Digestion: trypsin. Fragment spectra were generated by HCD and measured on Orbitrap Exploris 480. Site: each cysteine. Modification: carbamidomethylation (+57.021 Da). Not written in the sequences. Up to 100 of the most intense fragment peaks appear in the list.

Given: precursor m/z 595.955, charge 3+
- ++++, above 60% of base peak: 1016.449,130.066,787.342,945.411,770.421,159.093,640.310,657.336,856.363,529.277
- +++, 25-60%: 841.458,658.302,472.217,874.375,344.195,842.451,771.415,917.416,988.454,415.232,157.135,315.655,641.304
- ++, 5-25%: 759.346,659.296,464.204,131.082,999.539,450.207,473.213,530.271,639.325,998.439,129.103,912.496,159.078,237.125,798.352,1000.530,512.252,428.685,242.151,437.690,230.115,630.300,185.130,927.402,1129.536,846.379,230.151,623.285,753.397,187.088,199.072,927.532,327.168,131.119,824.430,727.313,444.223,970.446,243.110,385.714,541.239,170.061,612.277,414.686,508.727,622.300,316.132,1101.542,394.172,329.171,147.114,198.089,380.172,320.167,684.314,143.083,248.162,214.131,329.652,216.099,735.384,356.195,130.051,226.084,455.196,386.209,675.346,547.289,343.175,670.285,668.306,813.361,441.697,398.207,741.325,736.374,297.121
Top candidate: no peptide assigned
Measured neutral mass: 1784.843 Da